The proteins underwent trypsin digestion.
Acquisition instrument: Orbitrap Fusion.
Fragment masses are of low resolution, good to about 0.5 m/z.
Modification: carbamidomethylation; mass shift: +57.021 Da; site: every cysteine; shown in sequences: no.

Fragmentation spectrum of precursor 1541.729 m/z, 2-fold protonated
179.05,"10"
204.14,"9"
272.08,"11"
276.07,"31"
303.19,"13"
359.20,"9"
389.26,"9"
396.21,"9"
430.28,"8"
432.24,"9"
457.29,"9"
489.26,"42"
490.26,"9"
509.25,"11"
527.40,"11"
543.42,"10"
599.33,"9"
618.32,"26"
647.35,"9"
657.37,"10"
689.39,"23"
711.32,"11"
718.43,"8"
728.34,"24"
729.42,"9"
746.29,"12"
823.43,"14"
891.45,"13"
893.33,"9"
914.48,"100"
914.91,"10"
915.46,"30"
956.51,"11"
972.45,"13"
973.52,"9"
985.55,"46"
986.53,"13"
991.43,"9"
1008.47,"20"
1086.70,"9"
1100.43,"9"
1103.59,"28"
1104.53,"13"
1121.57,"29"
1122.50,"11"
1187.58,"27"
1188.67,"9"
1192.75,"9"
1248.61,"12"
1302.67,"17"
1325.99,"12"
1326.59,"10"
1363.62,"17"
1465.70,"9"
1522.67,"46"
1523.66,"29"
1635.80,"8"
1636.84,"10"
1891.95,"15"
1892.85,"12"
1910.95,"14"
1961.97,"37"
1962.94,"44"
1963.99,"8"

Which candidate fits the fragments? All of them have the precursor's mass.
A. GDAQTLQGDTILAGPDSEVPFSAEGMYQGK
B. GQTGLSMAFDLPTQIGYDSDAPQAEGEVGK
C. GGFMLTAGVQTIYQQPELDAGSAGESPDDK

Candidate B. b and y ions matched in the spectrum: 3 for A, 20 for B and 0 for C.

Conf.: high, 99%
Fragment assignments: y2 = 204.14; y3 = 303.19; y4 = 432.24; b5 = 457.29; y5 = 489.26; y5 isotope = 490.26; b6-NH3 = 527.40; y6 = 618.32; a7 = 647.35; b7-H2O = 657.37; y7 = 689.39; a8 = 718.43; b8-H2O = 728.34; b8 = 746.29; b9 = 893.33; y9 = 914.48; y19-H2O++ = 972.45; y10 = 985.55; y10 isotope = 986.53; b10-NH3 = 991.43; b10 = 1008.47; y21-H2O++ = 1086.70; y11 = 1100.43; b11-H2O = 1103.59; b11 = 1121.57; b11 isotope = 1122.50; y12 = 1187.58; y12 isotope = 1188.67; b13-NH3 or y13 = 1302.67; y14 = 1465.70; y15 = 1522.67; y15 isotope = 1523.66; y16 = 1635.80; y19 = 1961.97; y19 isotope = 1962.94